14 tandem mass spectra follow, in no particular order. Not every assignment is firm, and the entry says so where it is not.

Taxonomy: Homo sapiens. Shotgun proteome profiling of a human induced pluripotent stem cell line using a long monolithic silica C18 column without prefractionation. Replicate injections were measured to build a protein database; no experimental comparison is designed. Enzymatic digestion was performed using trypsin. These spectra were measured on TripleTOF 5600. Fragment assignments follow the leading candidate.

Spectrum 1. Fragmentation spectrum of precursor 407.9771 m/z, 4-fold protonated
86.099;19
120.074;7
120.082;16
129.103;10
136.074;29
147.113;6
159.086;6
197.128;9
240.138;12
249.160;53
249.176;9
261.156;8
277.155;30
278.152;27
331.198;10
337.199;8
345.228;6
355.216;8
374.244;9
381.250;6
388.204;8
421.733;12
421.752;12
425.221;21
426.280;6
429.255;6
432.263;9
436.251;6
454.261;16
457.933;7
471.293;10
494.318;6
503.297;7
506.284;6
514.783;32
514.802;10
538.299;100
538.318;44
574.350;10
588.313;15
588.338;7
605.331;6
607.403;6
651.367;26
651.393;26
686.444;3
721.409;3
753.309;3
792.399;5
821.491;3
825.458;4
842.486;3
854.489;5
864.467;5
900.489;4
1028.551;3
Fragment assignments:
| m/z | ion |
|---|---|
| 514.783 | y8++ |
| 86.099 | imm. L/I |
| 120.082 | imm. F |
| 454.261 | b5 |
| 588.313 | y9++ |
| 421.752 | y7++ |
| 240.138 | b3-H2O |
| 129.103 | y1-H2O |
| 471.293 | y4 |
| 374.244 | y3 |
| 147.113 | y1 |
| 436.251 | b5-H2O |
| 825.458 | y7-NH3 |
| 842.486 | y7 |
| 1028.551 | y8 |
Matches:
- GSIPVFWSQRPNLK (strong)
Elemental formula: C76H117N21O19 | Monoisotopic mass: 1627.8835 Da | Matched intensity: 24% | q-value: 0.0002 | Protein match: Phosphatidylinositol-3-phosphatase SAC1 (SACM1L, Q9NTJ5) | Position in protein: 258-271 | Observed mass: 1627.879 Da

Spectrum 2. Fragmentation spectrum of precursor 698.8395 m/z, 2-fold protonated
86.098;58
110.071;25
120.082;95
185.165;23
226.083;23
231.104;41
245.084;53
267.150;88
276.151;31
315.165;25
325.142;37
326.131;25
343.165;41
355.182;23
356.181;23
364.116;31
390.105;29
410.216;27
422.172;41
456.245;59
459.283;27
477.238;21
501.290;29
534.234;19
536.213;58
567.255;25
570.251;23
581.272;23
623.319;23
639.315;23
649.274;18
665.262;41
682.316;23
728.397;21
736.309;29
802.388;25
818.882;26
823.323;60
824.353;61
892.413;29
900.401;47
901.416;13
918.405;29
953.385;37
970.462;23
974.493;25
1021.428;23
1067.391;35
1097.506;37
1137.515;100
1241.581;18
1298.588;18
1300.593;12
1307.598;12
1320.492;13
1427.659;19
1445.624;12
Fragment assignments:
| m/z | ion |
|---|---|
| 1137.515 | y9 |
| 120.082 | imm. F |
| 536.213 | b4 |
| 665.262 | b5 |
| 736.309 | b6 |
Matches:
- KMM(ox)EEAKFNPR (moderate)
- KM(ox)MEEAKFNPR (very weak)
The site of the modification is ambiguous.
Protein match: Transcription elongation regulator 1 (TCERG1, O14776) | Position in protein: 734-744 | Observed mass: 1395.664 Da

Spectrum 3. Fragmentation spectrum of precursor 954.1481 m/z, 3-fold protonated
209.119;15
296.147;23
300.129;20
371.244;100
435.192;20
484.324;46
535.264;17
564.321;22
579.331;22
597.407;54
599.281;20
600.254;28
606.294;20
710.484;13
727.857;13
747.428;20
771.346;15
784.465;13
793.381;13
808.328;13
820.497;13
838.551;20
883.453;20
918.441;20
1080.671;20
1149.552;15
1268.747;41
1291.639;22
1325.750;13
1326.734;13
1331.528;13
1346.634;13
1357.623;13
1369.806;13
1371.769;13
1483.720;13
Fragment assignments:
| m/z | ion |
|---|---|
| 371.244 | y3 |
| 597.407 | y5 |
| 484.324 | y4 |
| 838.551 | y7 |
| 918.441 | b9 |
| 435.192 | b4 |
| 1080.671 | y9 |
| 710.484 | y6 |
| 1325.750 | y11 |
Matches:
- ATFDPDTGLLMEIMNMNQQLLLPVR (strong)
Elemental formula: C125H206N32O38S3 | Monoisotopic mass: 2859.4333 Da | Matched intensity: 39% | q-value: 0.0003 | Protein match: Lysosomal alpha-mannosidase (MAN2B1, O00754) | Position in protein: 614-638 | Observed mass: 2859.422 Da

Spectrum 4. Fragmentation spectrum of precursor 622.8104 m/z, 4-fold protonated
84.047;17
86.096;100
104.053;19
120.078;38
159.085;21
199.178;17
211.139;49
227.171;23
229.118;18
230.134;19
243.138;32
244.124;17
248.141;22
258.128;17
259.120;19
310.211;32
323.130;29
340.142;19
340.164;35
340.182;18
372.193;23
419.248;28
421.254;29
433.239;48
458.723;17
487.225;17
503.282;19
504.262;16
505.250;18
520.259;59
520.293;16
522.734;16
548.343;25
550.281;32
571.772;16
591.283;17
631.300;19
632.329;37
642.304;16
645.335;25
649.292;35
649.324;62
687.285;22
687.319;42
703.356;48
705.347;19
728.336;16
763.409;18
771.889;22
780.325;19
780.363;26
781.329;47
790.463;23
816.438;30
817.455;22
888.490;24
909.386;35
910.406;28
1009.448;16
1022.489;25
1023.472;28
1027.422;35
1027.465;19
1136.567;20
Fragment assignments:
| m/z | ion |
|---|---|
| 86.096 | imm. L/I |
| 649.324 | y7 |
| 433.239 | y5 |
| 687.319 | b6-H2O |
| 120.078 | imm. F |
| 340.164 | internal-PNQ |
| 909.386 | y9 |
| 780.363 | y8 |
| 1022.489 | y10 |
| 372.193 | b3-NH3 |
| 248.141 | a2 |
| 104.053 | imm. M |
| 631.300 | y7-H2O |
| 1027.465 | b9-NH3 |
| 258.128 | b2-H2O |
| 487.225 | b4-NH3 |
| 591.283 | b5 |
Matches:
- QFIDSNPNQPLVILEMESGASAK (strong)
Elemental formula: C108H174N28O37S | Monoisotopic mass: 2487.2315 Da | Matched intensity: 33% | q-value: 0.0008 | Protein match: Alanine--tRNA ligase, cytoplasmic (AARS1, P49588) | Position in protein: 847-869 | Observed mass: 2487.212 Da

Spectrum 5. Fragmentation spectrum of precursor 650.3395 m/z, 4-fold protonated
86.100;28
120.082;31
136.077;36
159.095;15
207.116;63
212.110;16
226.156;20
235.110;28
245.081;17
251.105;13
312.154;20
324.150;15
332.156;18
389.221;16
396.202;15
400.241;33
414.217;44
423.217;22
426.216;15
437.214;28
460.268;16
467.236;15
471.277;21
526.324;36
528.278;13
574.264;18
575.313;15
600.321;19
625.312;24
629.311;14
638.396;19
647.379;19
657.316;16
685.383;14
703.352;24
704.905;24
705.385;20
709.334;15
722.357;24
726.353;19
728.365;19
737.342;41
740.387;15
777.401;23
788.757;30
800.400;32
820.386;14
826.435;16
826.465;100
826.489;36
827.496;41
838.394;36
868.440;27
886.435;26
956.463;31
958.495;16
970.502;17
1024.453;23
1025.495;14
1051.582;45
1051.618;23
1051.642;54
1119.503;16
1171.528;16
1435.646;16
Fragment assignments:
| m/z | ion |
|---|---|
| 207.116 | a2 |
| 136.077 | imm. Y |
| 826.489 | y7 |
| 526.324 | y9++ |
| 120.082 | imm. F |
| 956.463 | b8 |
| 788.757 | y20+++ |
| 86.100 | imm. L/I |
| 235.110 | b2 |
| 704.905 | y12++ |
| 1051.618 | y9 |
| 423.217 | internal-VWH |
| 647.379 | y11++ |
| 728.365 | b6 |
| 657.316 | b5 |
| 1119.503 | b9 |
| 159.095 | imm. W |
Matches:
- SFVWHALDYADELPKPEQLAIR (strong)
Elemental formula: C121H180N30O34 | Monoisotopic mass: 2597.3278 Da | Matched intensity: 29% | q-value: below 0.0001 | Protein match: E3 SUMO-protein ligase RanBP2 (RANBP2, P49792) | Position in protein: 1263-1284 | Observed mass: 2597.329 Da

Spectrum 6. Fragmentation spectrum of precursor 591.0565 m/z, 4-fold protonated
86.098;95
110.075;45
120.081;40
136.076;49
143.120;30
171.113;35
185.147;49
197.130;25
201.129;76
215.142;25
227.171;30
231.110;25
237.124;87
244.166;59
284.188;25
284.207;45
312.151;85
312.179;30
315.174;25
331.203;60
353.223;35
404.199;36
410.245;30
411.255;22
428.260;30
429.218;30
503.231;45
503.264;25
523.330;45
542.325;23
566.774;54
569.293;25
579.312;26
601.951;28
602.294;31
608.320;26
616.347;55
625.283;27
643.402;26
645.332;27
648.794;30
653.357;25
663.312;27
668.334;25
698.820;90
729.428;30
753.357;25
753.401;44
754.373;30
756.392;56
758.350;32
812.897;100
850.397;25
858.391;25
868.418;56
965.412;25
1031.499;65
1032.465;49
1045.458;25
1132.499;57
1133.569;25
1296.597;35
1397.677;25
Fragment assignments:
| m/z | ion |
|---|---|
| 812.897 | y14++ |
| 86.098 | imm. L/I |
| 698.820 | y12++ |
| 1031.499 | y9 |
| 331.203 | y3 |
| 244.166 | y2 |
| 868.418 | y8 |
| 566.774 | y10++ |
| 136.076 | imm. Y |
| 110.075 | imm. H |
| 523.330 | b6-H2O |
| 753.401 | y7 |
| 171.113 | b2 |
| 143.120 | a2 |
| 850.397 | y8-H2O |
Matches:
- VALIGSPVDLTYTYDHLGDSPK (strong)
Elemental formula: C107H165N25O35 | Monoisotopic mass: 2360.1900 Da | Matched intensity: 34% | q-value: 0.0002 | Protein match: NADH-ubiquinone oxidoreductase 75 kDa subunit, mitochondrial (NDUFS1, P28331) | Position in protein: 429-450 | Observed mass: 2360.197 Da

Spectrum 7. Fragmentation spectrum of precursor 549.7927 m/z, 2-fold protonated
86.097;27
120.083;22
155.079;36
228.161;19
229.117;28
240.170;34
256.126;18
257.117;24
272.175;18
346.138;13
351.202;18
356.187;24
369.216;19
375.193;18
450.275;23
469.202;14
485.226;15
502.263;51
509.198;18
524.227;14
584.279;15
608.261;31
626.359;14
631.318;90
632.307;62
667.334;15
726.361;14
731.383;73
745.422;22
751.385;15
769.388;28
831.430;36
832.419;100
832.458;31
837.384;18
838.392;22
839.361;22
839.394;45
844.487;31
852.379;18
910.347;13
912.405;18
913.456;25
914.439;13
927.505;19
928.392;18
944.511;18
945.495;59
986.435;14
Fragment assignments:
| m/z | ion |
|---|---|
| 631.318 | y5 |
| 502.263 | y4 |
| 155.079 | b2 |
| 831.430 | y7 |
| 240.170 | a3 |
| 86.097 | imm. L/I |
| 356.187 | y3-NH3 |
| 450.275 | b5-H2O |
| 369.216 | b4 |
| 272.175 | y2 |
| 351.202 | b4-H2O |
| 944.511 | y8 |
| 485.226 | y4-NH3 |
| 726.361 | b7 |
Matches:
- GPLTVEETPR (very strong)
Elemental formula: C47H79N13O17 | Monoisotopic mass: 1097.5717 Da | Matched intensity: 31% | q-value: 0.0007 | Protein match: Mediator of DNA damage checkpoint protein 1 (MDC1, Q14676) | Position in protein: 143-152 | Observed mass: 1097.571 Da

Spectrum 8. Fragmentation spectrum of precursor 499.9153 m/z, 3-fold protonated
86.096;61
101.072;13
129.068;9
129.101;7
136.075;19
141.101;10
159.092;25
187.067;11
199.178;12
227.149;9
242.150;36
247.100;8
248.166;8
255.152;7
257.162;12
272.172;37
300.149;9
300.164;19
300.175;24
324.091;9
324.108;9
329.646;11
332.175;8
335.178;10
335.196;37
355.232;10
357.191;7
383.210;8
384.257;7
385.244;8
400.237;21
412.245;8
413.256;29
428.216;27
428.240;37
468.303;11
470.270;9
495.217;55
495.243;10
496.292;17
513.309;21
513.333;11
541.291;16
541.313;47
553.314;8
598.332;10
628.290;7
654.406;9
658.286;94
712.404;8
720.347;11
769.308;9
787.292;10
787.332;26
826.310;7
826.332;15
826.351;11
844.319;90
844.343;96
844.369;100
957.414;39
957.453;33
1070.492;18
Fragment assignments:
| m/z | ion |
|---|---|
| 844.343 | y7 |
| 658.286 | y5 |
| 86.096 | imm. L/I |
| 495.217 | y4 |
| 541.313 | b5 |
| 335.196 | y3 |
| 242.150 | b3 |
| 957.453 | y8 |
| 413.256 | internal-LWI |
| 787.332 | y6 |
| 159.092 | y3-H2O++ |
| 136.075 | imm. Y |
| 826.332 | y7-H2O |
| 101.072 | a2 |
| 329.646 | y5++ |
| 769.308 | y6-H2O |
| 129.068 | b2 |
| 654.406 | b6 |
| 129.101 | y1-H2O |
Matches:
- GALWILGEYC(cam)STK (very strong)
Elemental formula: C68H104N16O20S | Monoisotopic mass: 1496.7334 Da | Matched intensity: 46% | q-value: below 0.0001 | Protein match: Coatomer subunit beta (COPB1, P53618) | Position in protein: 457-469 | Observed mass: 1496.724 Da

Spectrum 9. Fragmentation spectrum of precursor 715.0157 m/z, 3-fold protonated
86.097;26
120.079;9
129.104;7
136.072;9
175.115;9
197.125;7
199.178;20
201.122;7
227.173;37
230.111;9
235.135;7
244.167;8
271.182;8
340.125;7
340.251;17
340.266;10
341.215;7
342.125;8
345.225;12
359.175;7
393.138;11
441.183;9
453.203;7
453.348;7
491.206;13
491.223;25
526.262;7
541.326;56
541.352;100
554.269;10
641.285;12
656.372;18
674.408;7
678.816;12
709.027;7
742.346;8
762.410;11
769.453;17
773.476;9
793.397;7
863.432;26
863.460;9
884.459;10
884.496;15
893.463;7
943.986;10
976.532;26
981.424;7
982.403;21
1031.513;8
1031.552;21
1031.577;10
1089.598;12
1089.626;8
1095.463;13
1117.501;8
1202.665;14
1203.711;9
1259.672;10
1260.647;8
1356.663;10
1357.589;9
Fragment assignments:
| m/z | ion |
|---|---|
| 541.352 | y5 |
| 86.097 | imm. L/I |
| 491.223 | b9-H2O++ |
| 982.403 | b9-NH3 |
| 1031.552 | y9 |
| 656.372 | y6 |
| 769.453 | y7 |
| 884.496 | y8 |
| 345.225 | y3 |
| 678.816 | b12-H2O++ |
| 884.459 | y16-NH3++ |
| 1259.672 | y11 |
| 120.079 | imm. F |
| 1357.589 | b12-NH3 |
| 230.111 | a2 |
| 342.125 | b3-NH3 |
| 709.027 | precursor-H2O+++ |
| 981.424 | b9-H2O |
| 340.125 | internal-SHD |
Matches:
- QETSLTSHDLFDIDPVVAR (strong)
Elemental formula: C93H147N25O33 | Monoisotopic mass: 2142.0593 Da | Matched intensity: 40% | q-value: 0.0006 | Protein match: E3 ubiquitin-protein ligase TRIP12 (TRIP12, Q14669) | Position in protein: 1729-1747 | Observed mass: 2142.025 Da

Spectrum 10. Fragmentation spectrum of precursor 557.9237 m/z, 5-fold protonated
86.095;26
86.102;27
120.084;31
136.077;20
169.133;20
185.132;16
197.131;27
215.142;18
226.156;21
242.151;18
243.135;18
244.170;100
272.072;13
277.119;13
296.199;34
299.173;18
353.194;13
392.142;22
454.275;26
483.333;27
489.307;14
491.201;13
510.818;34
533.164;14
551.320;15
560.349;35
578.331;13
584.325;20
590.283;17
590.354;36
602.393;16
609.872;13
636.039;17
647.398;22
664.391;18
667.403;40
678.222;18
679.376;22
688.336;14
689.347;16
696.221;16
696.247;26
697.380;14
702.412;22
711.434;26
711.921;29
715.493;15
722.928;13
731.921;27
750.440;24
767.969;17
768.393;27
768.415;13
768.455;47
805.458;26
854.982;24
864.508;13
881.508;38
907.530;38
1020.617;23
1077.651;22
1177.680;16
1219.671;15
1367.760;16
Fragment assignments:
| m/z | ion |
|---|---|
| 244.170 | y2 |
| 667.403 | y12++ |
| 907.530 | y8 |
| 881.508 | b9 |
| 560.349 | y10++ |
| 510.818 | y9++ |
| 296.199 | internal-PVV |
| 120.084 | imm. F |
| 731.921 | y13++ |
| 805.458 | y14++ |
| 86.095 | imm. L/I |
| 454.275 | y8++ |
| 854.982 | y15++ |
| 1020.617 | y9 |
| 1077.651 | b11 |
| 226.156 | y2-H2O |
| 242.151 | b3 |
| 609.872 | y11++ |
| 768.415 | b8 |
Matches:
- ALGLGVEQLPVVFEDVVLHQATILPK (strong)
Elemental formula: C130H213N31O36 | Monoisotopic mass: 2784.5790 Da | Matched intensity: 40% | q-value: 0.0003 | Protein match: Fatty acid synthase (FASN, P49327) | Position in protein: 902-927 | Observed mass: 2784.582 Da

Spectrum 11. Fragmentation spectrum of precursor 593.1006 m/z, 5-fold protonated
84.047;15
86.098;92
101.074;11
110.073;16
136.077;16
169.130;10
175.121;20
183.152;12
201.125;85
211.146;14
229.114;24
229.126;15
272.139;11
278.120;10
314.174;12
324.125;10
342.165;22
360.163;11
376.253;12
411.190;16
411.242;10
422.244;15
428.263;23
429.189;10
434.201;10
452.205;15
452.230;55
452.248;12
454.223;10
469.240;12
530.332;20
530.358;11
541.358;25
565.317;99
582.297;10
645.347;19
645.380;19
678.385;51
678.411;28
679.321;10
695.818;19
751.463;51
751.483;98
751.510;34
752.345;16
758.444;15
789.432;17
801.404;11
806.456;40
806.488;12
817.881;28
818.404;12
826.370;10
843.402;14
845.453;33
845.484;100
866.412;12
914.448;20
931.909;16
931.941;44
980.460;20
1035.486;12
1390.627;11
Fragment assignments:
| m/z | ion |
|---|---|
| 565.317 | y4 |
| 86.098 | imm. L/I |
| 201.125 | a2 |
| 452.230 | y3 |
| 678.385 | y5 |
| 931.941 | b16++ |
| 806.456 | y6 |
| 229.114 | b2 |
| 980.460 | b17++ |
| 175.121 | y1 |
| 789.432 | y6-NH3 |
| 136.077 | imm. Y |
| 110.073 | imm. H |
| 84.047 | imm. Q-NH3 |
| 422.244 | internal-PPVQ |
| 272.139 | y2-NH3 |
| 360.163 | b3 |
Matches:
- DLMLMSHLQDNIQHADPPVQILYNR (strong)
Elemental formula: C129H205N37O39S2 | Monoisotopic mass: 2960.4637 Da | Matched intensity: 41% | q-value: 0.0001 | Observed mass: 2960.467 Da

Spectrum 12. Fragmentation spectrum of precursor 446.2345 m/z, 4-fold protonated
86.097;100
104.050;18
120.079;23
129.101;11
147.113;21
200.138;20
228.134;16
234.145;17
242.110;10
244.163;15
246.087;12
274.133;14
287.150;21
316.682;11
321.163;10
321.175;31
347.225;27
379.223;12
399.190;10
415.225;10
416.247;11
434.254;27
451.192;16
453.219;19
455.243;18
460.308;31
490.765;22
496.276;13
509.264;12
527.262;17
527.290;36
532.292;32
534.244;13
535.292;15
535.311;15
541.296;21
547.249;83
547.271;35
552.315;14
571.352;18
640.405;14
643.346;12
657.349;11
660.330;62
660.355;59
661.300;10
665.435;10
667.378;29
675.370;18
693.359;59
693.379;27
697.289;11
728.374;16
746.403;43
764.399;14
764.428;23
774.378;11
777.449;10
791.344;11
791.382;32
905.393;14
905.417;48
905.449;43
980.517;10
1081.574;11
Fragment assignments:
| m/z | ion |
|---|---|
| 86.097 | imm. L/I |
| 660.355 | b5 |
| 905.417 | b7 |
| 746.403 | y8-H2O |
| 547.271 | b4 |
| 791.382 | b6 |
| 321.175 | y3 |
| 693.379 | y7 |
| 434.254 | y4 |
| 764.428 | y8 |
| 120.079 | imm. F |
| 287.150 | b2-NH3 |
| 147.113 | y1 |
| 200.138 | internal-NI-CO |
| 453.219 | b7++ |
| 104.050 | imm. M |
| 675.370 | y7-H2O |
| 234.145 | y2 |
| 228.134 | internal-NI |
| 535.311 | y5 |
| 274.133 | b4++ |
| 496.276 | y10++ |
| 416.247 | y4-H2O |
Matches:
- FRQDLMNIAGTTLSSK (very strong)
Elemental formula: C76H128N22O25S | Monoisotopic mass: 1780.9142 Da | Matched intensity: 44% | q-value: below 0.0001 | Protein match: T-complex protein 1 subunit beta (CCT2, P78371) | Position in protein: 155-170 | Observed mass: 1780.909 Da

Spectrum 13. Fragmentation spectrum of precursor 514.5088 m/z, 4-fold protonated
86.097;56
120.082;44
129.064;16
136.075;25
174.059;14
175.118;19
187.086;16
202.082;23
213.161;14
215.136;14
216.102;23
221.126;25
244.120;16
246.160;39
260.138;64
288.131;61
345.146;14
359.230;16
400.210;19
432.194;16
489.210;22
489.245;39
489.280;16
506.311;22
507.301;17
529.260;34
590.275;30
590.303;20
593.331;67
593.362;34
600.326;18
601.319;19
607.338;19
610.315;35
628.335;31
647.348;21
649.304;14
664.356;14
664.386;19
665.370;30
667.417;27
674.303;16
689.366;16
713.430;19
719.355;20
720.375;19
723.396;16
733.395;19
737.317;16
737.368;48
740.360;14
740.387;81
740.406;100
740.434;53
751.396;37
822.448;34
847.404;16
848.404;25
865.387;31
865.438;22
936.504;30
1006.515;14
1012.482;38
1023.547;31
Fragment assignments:
| m/z | ion |
|---|---|
| 86.097 | imm. L/I |
| 737.368 | y6 |
| 120.082 | imm. F |
| 246.160 | y2 |
| 489.245 | y4 |
| 1012.482 | y8 |
| 610.315 | b6-H2O |
| 529.260 | b5 |
| 628.335 | b6 |
| 848.404 | y7-NH3 |
| 865.438 | y7 |
| 719.355 | y6-H2O |
| 590.303 | y5 |
| 175.118 | y1 |
| 723.396 | b7-H2O |
| 847.404 | y7-H2O |
| 649.304 | y11-NH3++ |
Matches:
- ATNIEVLSNTFQFTNEAR (strong)
Elemental formula: C89H139N25O31 | Monoisotopic mass: 2054.0069 Da | Matched intensity: 29% | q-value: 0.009 | Protein match: Cold shock domain-containing protein E1 (CSDE1, O75534) | Position in protein: 331-348 | Observed mass: 2054.006 Da

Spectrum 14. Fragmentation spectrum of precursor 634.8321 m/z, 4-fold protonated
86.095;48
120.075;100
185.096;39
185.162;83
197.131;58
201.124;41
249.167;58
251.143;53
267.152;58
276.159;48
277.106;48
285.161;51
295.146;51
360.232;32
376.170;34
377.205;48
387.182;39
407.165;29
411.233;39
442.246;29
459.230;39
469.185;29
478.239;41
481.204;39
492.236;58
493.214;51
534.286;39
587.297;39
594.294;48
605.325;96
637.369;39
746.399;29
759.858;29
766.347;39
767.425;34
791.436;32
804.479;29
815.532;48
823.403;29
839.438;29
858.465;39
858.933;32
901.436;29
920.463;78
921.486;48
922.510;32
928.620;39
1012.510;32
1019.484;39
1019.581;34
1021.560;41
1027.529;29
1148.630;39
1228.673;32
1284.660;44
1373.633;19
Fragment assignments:
| m/z | ion |
|---|---|
| 605.325 | y5 |
| 920.463 | y8 |
| 492.236 | y4 |
| 276.159 | y2 |
| 1284.660 | y11 |
| 360.232 | b3 |
Matches:
- LVFFEVSPVSFHQVSEVLSEEK (strong)
Elemental formula: C118H178N26O36 | Monoisotopic mass: 2535.2897 Da | Matched intensity: 15% | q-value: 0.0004 | Protein match: Prolyl 3-hydroxylase OGFOD1 (OGFOD1, Q8N543) | Position in protein: 207-228 | Observed mass: 2535.299 Da